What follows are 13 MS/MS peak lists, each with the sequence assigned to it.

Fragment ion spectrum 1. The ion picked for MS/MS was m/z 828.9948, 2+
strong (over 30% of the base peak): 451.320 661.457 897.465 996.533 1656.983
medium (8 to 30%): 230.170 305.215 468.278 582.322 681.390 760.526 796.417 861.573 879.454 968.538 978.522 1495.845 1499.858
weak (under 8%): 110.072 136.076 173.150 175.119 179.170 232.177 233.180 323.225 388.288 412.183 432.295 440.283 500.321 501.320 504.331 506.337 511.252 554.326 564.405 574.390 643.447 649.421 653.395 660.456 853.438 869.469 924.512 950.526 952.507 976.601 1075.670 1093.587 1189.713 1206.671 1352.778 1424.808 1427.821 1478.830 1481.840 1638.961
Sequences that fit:
1. (+304.21)-YNVDTVPLK(+304.21), probability 99%
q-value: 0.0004 | Protein's organism: Python bivittatus | Precursor neutral mass: 1655.975 Da
Ions assigned:
| m/z | ion |
|---|---|
| 451.32 | y1 |
| 564.41 | y2 |
| 661.46 | y3 |
| 760.53 | y4 |
| 861.57 | y5 |
| 976.60 | y6 |
| 1075.67 | y7 |
| 1189.71 | y8 |
| 468.28 | b1 |
| 582.32 | b2 |
| 681.39 | b3 |
| 796.42 | b4 |
| 897.47 | b5 |
| 996.53 | b6 |
| 1093.59 | b7 |
| 1206.67 | b8 |
| 643.45 | y3-18 |
| 879.45 | b5-18 |
| 978.52 | b6-18 |
| 440.28 | a1 |
| 554.33 | a2 |
| 653.40 | a3 |
| 869.47 | a5 |
| 968.54 | a6 |
| 1656.98 | p |
| 136.08 | imm. Y |
| 305.22 | cleaved tag |

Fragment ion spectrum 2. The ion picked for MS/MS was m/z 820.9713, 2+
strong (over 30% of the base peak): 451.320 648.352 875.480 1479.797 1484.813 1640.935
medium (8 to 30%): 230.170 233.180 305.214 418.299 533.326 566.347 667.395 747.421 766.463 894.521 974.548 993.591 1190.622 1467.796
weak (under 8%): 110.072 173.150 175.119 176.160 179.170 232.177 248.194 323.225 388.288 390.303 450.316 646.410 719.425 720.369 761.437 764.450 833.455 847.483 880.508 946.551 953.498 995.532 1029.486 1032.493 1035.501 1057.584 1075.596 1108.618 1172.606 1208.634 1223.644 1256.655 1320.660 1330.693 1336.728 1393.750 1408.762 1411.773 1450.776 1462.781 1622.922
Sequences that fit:
1. (+304.21)-LDDVQVTDK(+304.21), probability 99%
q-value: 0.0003 | Protein's organism: Python bivittatus | Precursor neutral mass: 1639.928 Da
Ions assigned:
| m/z | ion |
|---|---|
| 451.32 | y1 |
| 566.35 | y2 |
| 667.40 | y3 |
| 766.46 | y4 |
| 894.52 | y5 |
| 993.59 | y6 |
| 1108.62 | y7 |
| 1223.64 | y8 |
| 418.30 | b1 |
| 533.33 | b2 |
| 648.35 | b3 |
| 747.42 | b4 |
| 875.48 | b5 |
| 974.55 | b6 |
| 1075.60 | b7 |
| 1190.62 | b8 |
| 1057.58 | b7-18 |
| 1172.61 | b8-18 |
| 390.30 | a1 |
| 719.43 | a4 |
| 847.48 | a5 |
| 946.55 | a6 |
| 1640.94 | p |
| 305.21 | cleaved tag |

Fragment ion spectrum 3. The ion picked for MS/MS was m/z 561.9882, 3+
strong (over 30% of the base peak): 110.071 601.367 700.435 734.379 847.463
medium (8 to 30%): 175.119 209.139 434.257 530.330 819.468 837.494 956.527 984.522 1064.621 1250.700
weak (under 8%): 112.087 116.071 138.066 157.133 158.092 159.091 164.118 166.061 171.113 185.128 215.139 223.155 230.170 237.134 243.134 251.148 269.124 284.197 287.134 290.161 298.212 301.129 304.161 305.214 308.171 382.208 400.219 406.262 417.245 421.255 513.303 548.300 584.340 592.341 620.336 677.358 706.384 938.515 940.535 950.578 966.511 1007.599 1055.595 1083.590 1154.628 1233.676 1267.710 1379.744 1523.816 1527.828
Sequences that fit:
1. (+304.21)-EWGGLHVAILER, probability 99%
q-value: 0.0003 | Protein's organism: Python bivittatus | Precursor neutral mass: 1682.943 Da
Ions assigned:
| m/z | ion |
|---|---|
| 175.12 | y1 |
| 304.16 | y2 |
| 417.25 | y3 |
| 530.33 | y4 |
| 601.37 | y5 |
| 700.44 | y6 |
| 837.49 | y7 |
| 950.58 | y8 |
| 1007.60 | y9 |
| 1064.62 | y10 |
| 1250.70 | y11 |
| 434.26 | b1 |
| 620.34 | b2 |
| 677.36 | b3 |
| 734.38 | b4 |
| 847.46 | b5 |
| 984.52 | b6 |
| 1083.59 | b7 |
| 1154.63 | b8 |
| 1267.71 | b9 |
| 158.09 | y1-17 |
| 287.13 | y2-17 |
| 400.22 | y3-17 |
| 513.30 | y4-17 |
| 584.34 | y5-17 |
| 1233.68 | y11-17 |
| 966.51 | b6-18 |
| 406.26 | a1 |
| 592.34 | a2 |
| 706.38 | a4 |
| 819.47 | a5 |
| 956.53 | a6 |
| 1055.60 | a7 |
| 157.13 | internal AI-28 |
| 171.11 | internal GL |
| 185.13 | internal AI |
| 209.14 | internal HV-28 |
| 215.14 | internal LE-28 |
| 223.16 | internal LH-28 |
| 237.13 | internal HV |
| 243.13 | internal LE |
| 251.15 | internal LH |
| 284.20 | internal VAI |
| 298.21 | internal AIL |
| 301.13 | internal WGG |
| 308.17 | internal GLH |
| 421.26 | internal LHVA |
| 110.07 | imm. H |
| 112.09 | imm. R-17 |
| 159.09 | imm. W |
| 305.21 | cleaved tag |

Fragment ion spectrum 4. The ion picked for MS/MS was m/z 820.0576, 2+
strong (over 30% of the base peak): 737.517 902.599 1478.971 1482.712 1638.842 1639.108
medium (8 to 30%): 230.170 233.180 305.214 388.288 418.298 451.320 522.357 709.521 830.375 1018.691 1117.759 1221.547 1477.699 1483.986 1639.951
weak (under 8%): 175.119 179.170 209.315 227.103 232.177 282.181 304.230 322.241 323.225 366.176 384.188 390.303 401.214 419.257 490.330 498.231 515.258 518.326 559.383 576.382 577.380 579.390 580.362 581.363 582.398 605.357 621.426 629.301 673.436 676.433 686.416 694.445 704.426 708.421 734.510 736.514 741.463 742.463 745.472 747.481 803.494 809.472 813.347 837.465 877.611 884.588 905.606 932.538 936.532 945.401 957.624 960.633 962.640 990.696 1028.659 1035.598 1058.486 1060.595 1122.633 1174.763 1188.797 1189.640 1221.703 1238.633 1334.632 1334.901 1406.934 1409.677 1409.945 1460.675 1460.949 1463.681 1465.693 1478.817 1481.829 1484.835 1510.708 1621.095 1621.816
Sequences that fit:
1. (+304.21)-K(+304.21)PALVAK(+304.21), probability 98%
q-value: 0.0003 | Protein's organism: Python bivittatus | Precursor neutral mass: 1638.101 Da
Ions assigned:
| m/z | ion |
|---|---|
| 451.32 | y1 |
| 522.36 | y2 |
| 621.43 | y3 |
| 734.51 | y4 |
| 902.60 | y6 |
| 737.52 | b1 |
| 905.61 | b3 |
| 1018.69 | b4 |
| 1117.76 | b5 |
| 559.38 | b5^2 |
| 1188.80 | b6 |
| 709.52 | a1 |
| 877.61 | a3 |
| 990.70 | a4 |
| 1639.11 | p |
| 282.18 | internal PAL |
| 305.21 | cleaved tag |

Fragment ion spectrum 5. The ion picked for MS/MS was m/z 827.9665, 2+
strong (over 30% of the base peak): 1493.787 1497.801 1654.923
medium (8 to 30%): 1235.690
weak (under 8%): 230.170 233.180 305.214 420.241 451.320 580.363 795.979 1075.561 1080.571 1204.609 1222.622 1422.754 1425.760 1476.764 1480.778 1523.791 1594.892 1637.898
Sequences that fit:
1. (+304.21)-DIQREEEK(+304.21), probability 90%
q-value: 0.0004 | Protein's organism: Python bivittatus | Precursor neutral mass: 1653.918 Da
Ions assigned:
| m/z | ion |
|---|---|
| 451.32 | y1 |
| 580.36 | y2 |
| 1235.69 | y7 |
| 420.24 | b1 |
| 1075.56 | b6 |
| 1204.61 | b7 |
| 1654.92 | p |
| 305.21 | cleaved tag |

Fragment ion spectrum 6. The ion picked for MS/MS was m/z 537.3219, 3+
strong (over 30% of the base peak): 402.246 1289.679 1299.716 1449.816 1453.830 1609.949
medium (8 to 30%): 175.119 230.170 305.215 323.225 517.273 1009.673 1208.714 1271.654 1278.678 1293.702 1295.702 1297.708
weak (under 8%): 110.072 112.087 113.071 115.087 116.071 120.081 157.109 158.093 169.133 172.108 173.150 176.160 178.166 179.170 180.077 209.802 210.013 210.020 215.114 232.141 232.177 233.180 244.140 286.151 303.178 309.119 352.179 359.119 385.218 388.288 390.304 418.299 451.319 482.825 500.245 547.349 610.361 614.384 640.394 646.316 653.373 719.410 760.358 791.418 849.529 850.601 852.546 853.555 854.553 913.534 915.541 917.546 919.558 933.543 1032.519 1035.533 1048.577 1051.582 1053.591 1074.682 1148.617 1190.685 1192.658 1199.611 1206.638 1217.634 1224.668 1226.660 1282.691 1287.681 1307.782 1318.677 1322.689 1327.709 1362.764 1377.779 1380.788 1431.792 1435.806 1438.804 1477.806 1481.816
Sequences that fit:
1. (+304.21)-LK(+304.21)NEDVAGR, probability 99%
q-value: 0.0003 | Protein's organism: Python bivittatus | Precursor neutral mass: 1608.944 Da
Ions assigned:
| m/z | ion |
|---|---|
| 175.12 | y1 |
| 232.14 | y2 |
| 303.18 | y3 |
| 402.25 | y4 |
| 517.27 | y5 |
| 646.32 | y6 |
| 760.36 | y7 |
| 1192.66 | y8 |
| 418.30 | b1 |
| 850.60 | b2 |
| 482.83 | b3^2 |
| 547.35 | b4^2 |
| 1208.71 | b5 |
| 1307.78 | b6 |
| 157.11 | y1-18 |
| 158.09 | y1-17 |
| 215.11 | y2-17 |
| 286.15 | y3-17 |
| 385.22 | y4-17 |
| 500.25 | y5-17 |
| 390.30 | a1 |
| 1609.95 | p |
| 359.12 | internal NED |
| 791.42 | internal K(+304.21)NED |
| 112.09 | imm. R-17 |
| 305.22 | cleaved tag |

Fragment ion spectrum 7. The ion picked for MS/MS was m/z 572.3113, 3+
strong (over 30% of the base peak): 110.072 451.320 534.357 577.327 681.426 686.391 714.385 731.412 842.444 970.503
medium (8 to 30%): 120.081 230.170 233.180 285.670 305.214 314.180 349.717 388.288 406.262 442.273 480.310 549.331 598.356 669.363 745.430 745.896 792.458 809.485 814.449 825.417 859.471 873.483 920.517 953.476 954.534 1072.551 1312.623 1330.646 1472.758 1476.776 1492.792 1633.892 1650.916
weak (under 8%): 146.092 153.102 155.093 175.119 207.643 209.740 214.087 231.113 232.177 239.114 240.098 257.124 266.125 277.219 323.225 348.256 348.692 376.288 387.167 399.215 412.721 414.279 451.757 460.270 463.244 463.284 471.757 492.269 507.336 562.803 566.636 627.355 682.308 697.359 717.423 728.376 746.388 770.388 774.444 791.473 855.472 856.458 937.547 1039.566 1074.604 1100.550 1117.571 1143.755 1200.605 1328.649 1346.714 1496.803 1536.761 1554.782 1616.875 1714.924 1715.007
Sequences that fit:
1. (+304.21)-TGNHQQFM(+15.99)K(+304.21), probability 99%
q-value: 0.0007 | Protein's organism: Python bivittatus | Precursor neutral mass: 1713.912 Da
Ions assigned:
| m/z | ion |
|---|---|
| 451.32 | y1 |
| 598.36 | y2 |
| 745.43 | y3 |
| 873.48 | y4 |
| 406.26 | b1 |
| 463.28 | b2 |
| 577.33 | b3 |
| 714.39 | b4 |
| 842.44 | b5 |
| 970.50 | b6 |
| 1117.57 | b7 |
| 534.36 | y2-64 |
| 681.43 | y3-64 |
| 809.49 | y4-64 |
| 855.47 | y4-18 |
| 856.46 | y4-17 |
| 937.55 | y5-64 |
| 1074.60 | y6-64 |
| 697.36 | b4-17 |
| 348.69 | b4-18^2 |
| 825.42 | b5-17 |
| 412.72 | b5-18^2 |
| 953.48 | b6-17 |
| 1100.55 | b7-17 |
| 1200.61 | b8-64 |
| 549.33 | a3 |
| 686.39 | a4 |
| 814.45 | a5 |
| 566.64 | p-17^3 |
| 1714.92 | p |
| 257.12 | internal QQ |
| 266.13 | internal HQ |
| 110.07 | imm. H |
| 120.08 | imm. F |
| 305.21 | cleaved tag |

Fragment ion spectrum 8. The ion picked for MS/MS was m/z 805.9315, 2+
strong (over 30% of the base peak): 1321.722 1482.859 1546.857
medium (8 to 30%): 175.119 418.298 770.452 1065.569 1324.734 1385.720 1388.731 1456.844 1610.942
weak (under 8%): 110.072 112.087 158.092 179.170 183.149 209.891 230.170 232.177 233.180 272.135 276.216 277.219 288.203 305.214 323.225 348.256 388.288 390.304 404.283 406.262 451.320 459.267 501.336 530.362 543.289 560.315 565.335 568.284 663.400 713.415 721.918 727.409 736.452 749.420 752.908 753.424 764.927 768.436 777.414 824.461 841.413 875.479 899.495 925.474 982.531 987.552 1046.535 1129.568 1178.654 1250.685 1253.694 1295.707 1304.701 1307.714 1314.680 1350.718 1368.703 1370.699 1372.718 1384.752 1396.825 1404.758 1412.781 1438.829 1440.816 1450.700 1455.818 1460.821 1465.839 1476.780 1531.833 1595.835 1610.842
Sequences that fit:
1. (+304.21)-LM(+15.99)M(+15.99)EPLTGLNR, probability 90%
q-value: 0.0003 | Protein's organism: Python bivittatus | Precursor neutral mass: 1609.848 Da
Ions assigned:
| m/z | ion |
|---|---|
| 175.12 | y1 |
| 459.27 | y4 |
| 560.32 | y5 |
| 770.45 | y7 |
| 899.50 | y8 |
| 1046.54 | y9 |
| 418.30 | b1 |
| 565.34 | b2 |
| 841.41 | b4 |
| 158.09 | y1-17 |
| 272.14 | y2-17 |
| 543.29 | y5-17 |
| 753.42 | y7-17 |
| 982.53 | y9-64 |
| 1129.57 | y10-64 |
| 501.34 | b2-64 |
| 777.41 | b4-64 |
| 987.55 | b6-64 |
| 1304.70 | b9-18 |
| 390.30 | a1 |
| 112.09 | imm. R-17 |
| 305.21 | cleaved tag |

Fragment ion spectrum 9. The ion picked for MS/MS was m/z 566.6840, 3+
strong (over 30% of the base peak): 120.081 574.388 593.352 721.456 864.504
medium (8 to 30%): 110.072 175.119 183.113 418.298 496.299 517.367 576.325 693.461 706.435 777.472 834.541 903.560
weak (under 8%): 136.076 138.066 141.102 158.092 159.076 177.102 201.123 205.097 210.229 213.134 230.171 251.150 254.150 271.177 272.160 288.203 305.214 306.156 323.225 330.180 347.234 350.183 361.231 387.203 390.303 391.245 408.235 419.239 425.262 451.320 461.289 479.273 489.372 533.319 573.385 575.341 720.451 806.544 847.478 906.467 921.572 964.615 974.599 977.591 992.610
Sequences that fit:
1. (+304.21)-LVGFISAIPAHIR, probability 99%
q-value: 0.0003 | Protein's organism: Python bivittatus | Precursor neutral mass: 1697.030 Da
Ions assigned:
| m/z | ion |
|---|---|
| 175.12 | y1 |
| 288.20 | y2 |
| 425.26 | y3 |
| 213.13 | y3^2 |
| 496.30 | y4 |
| 593.35 | y5 |
| 706.44 | y6 |
| 777.47 | y7 |
| 864.50 | y8 |
| 977.59 | y9 |
| 418.30 | b1 |
| 517.37 | b2 |
| 574.39 | b3 |
| 721.46 | b4 |
| 834.54 | b5 |
| 921.57 | b6 |
| 992.61 | b7 |
| 158.09 | y1-17 |
| 271.18 | y2-17 |
| 408.24 | y3-17 |
| 479.27 | y4-17 |
| 576.33 | y5-17 |
| 847.48 | y8-17 |
| 903.56 | b6-18 |
| 974.60 | b7-18 |
| 390.30 | a1 |
| 489.37 | a2 |
| 693.46 | a4 |
| 806.54 | a5 |
| 964.62 | a7 |
| 159.08 | internal SA |
| 177.10 | internal GF-28 |
| 183.11 | internal IS-18 |
| 201.12 | internal IS |
| 205.10 | internal GF |
| 251.15 | internal HI |
| 254.15 | internal ISA-18 |
| 272.16 | internal ISA |
| 306.16 | internal PAH |
| 419.24 | internal IPAH |
| 110.07 | imm. H |
| 120.08 | imm. F |
| 305.21 | cleaved tag |

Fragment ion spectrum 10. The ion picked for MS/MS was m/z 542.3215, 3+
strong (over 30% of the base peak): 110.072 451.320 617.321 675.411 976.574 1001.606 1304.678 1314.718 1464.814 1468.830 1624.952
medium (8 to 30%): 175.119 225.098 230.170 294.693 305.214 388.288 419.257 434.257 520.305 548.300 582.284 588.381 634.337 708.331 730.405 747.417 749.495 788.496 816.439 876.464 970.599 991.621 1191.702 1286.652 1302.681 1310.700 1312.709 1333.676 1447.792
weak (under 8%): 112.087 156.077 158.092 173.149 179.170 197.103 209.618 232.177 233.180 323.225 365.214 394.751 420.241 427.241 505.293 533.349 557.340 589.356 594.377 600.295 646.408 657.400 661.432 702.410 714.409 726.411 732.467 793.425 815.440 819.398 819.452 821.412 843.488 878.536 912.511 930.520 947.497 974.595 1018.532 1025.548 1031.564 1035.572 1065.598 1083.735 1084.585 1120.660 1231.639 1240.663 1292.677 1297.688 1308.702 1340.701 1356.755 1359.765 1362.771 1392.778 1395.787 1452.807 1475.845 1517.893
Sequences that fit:
1. (+304.21)-EAELEAAK(+304.21)R, probability 85%
2. anything else, probability 15%
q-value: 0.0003 | Protein's organism: Python bivittatus | Precursor neutral mass: 1623.943 Da
Ions assigned:
| m/z | ion |
|---|---|
| 175.12 | y1 |
| 749.50 | y4 |
| 878.54 | y5 |
| 991.62 | y6 |
| 1120.66 | y7 |
| 1191.70 | y8 |
| 434.26 | b1 |
| 505.29 | b2 |
| 634.34 | b3 |
| 747.42 | b4 |
| 876.46 | b5 |
| 947.50 | b6 |
| 1018.53 | b7 |
| 158.09 | y1-17 |
| 661.43 | y3-17 |
| 732.47 | y4-17 |
| 974.60 | y6-17 |
| 1624.95 | p |
| 112.09 | imm. R-17 |
| 305.21 | cleaved tag |

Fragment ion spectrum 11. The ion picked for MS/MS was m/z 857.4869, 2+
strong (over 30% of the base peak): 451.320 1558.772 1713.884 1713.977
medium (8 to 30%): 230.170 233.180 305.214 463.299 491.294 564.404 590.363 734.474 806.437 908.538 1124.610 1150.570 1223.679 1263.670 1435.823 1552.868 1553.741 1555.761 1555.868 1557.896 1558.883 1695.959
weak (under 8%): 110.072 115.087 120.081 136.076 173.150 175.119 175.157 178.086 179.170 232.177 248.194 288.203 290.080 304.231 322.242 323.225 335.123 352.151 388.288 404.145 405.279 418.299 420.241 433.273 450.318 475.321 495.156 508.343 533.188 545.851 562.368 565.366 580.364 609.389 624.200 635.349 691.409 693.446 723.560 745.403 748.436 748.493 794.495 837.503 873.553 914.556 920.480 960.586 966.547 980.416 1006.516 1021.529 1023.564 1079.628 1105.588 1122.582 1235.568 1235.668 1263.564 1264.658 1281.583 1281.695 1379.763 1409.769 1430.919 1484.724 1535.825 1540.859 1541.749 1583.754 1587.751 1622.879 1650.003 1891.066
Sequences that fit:
1. (+304.21)-WVTDNTEIK(+304.21), probability 99%
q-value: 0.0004 | Protein's organism: Python bivittatus | Precursor neutral mass: 1712.959 Da
Ions assigned:
| m/z | ion |
|---|---|
| 451.32 | y1 |
| 564.40 | y2 |
| 693.45 | y3 |
| 794.50 | y4 |
| 908.54 | y5 |
| 1023.56 | y6 |
| 1124.61 | y7 |
| 1223.68 | y8 |
| 491.29 | b1 |
| 590.36 | b2 |
| 691.41 | b3 |
| 806.44 | b4 |
| 920.48 | b5 |
| 1021.53 | b6 |
| 1150.57 | b7 |
| 463.30 | a1 |
| 562.37 | a2 |
| 1122.58 | a7 |
| 1713.98 | p |
| 305.21 | cleaved tag |

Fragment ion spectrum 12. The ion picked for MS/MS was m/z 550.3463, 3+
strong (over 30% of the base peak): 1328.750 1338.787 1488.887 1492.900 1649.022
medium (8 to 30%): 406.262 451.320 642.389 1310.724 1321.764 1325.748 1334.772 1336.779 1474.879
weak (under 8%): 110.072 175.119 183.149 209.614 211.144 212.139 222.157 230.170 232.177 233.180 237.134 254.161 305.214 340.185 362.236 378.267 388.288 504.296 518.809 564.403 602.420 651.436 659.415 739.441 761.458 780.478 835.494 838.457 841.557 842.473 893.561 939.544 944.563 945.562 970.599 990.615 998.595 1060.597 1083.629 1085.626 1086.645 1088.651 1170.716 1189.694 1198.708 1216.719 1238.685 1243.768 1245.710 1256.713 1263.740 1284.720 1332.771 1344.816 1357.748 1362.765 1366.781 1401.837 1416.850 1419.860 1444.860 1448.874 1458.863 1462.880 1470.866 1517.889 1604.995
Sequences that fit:
1. (+304.21)-TPRPIESLK(+304.21), probability 90%
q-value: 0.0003 | Protein's organism: Python bivittatus | Precursor neutral mass: 1648.017 Da
Ions assigned:
| m/z | ion |
|---|---|
| 451.32 | y1 |
| 564.40 | y2 |
| 651.44 | y3 |
| 780.48 | y4 |
| 893.56 | y5 |
| 990.62 | y6 |
| 1243.77 | y8 |
| 406.26 | b1 |
| 659.42 | b3 |
| 998.60 | b6 |
| 1085.63 | b7 |
| 1198.71 | b8 |
| 642.39 | b3-17 |
| 739.44 | b4-17 |
| 378.27 | a1 |
| 970.60 | a6 |
| 1170.72 | a8 |
| 1649.02 | p |
| 305.21 | cleaved tag |

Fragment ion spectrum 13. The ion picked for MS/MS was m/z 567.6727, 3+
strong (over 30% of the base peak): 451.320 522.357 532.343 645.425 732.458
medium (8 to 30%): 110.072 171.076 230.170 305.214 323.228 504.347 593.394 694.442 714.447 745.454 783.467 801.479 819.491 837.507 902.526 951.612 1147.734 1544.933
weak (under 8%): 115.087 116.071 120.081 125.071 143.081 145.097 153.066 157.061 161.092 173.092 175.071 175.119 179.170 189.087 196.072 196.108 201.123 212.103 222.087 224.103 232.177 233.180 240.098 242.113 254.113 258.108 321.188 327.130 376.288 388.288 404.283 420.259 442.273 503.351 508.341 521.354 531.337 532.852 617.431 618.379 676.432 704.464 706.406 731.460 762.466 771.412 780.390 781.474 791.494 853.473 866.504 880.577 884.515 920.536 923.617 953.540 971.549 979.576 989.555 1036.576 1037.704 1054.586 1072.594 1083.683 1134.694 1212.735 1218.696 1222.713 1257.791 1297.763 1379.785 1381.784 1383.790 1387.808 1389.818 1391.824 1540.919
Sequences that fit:
1. (+304.21)-NLLSSTSTAAK(+304.21), probability 99%
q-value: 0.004 | Protein's organism: Python bivittatus | Precursor neutral mass: 1699.996 Da
Ions assigned:
| m/z | ion |
|---|---|
| 451.32 | y1 |
| 522.36 | y2 |
| 593.39 | y3 |
| 694.44 | y4 |
| 781.47 | y5 |
| 532.34 | b2 |
| 645.43 | b3 |
| 732.46 | b4 |
| 819.49 | b5 |
| 920.54 | b6 |
| 676.43 | y4-18 |
| 714.45 | b4-18 |
| 801.48 | b5-18 |
| 902.53 | b6-18 |
| 989.56 | b7-18 |
| 504.35 | a2 |
| 617.43 | a3 |
| 704.46 | a4 |
| 791.49 | a5 |
| 115.09 | internal AA-28 |
| 143.08 | internal AA |
| 145.10 | internal TA-28 |
| 157.06 | internal SS-18 |
| 161.09 | internal ST-28 |
| 171.08 | internal ST-18 |
| 173.09 | internal TA |
| 175.07 | internal SS |
| 189.09 | internal ST |
| 201.12 | internal LS |
| 305.21 | cleaved tag |

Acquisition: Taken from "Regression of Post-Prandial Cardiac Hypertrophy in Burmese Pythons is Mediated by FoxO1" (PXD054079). This sample is of Python bivittatus origin. Cleavage enzyme: trypsin. Note that the instrument was Q Exactive HF-X. Processing: isotope clusters collapsed and converted to charge 1; other peaks left as measured.